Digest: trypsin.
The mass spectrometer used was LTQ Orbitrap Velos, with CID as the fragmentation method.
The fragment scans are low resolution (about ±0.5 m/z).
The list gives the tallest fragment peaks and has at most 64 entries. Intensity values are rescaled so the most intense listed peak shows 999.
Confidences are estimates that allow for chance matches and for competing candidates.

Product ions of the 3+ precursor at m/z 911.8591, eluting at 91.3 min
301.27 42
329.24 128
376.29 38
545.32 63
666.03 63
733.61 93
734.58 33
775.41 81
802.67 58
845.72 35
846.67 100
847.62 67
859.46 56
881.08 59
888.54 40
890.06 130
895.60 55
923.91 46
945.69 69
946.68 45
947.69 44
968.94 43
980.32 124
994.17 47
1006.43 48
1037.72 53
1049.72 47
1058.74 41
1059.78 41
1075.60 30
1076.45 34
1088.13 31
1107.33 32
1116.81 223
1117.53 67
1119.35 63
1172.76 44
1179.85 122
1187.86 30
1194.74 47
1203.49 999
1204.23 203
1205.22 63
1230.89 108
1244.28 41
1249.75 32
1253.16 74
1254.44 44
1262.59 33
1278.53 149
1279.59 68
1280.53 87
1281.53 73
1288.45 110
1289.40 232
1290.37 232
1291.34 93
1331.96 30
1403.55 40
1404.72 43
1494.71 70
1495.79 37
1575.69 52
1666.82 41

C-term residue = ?
Lysine, symbol K.

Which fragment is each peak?
376.29 -> y1; 733.61 -> y2; 846.67 -> y3; 945.69 -> y4; 1058.74 -> y5; 1172.76 -> y6; 666.03 -> y8(2+); 980.32 -> y13(2+); 1037.72 -> y14(2+); 1119.35 -> y15(2+); 329.24 -> b1; 775.41 -> b5; 888.54 -> b6; 1116.81 -> b7; 1403.55 -> b10; 1179.85 -> b17(2+); 301.27 -> a1; 1203.49 -> y17(2+) or b8; 734.58 -> y2 M+1; 847.62 -> y3 M+1; 946.68 -> y4 M+1; 1404.72 -> b10 M+1

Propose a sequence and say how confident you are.
[+229.1629]-VPAYDLC[+125.0477]SAESANLVLK[+229.1629]K[+229.1629] (secure)

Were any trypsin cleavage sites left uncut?
n = 1; after K17.

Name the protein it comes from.
von Willebrand factor A domain-containing protein 5A (Vwa5a, Q99KC8), residues 639 to 656.

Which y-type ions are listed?
y1, y2, y3, y4, y5, y6, y8, y13, y14 and y15.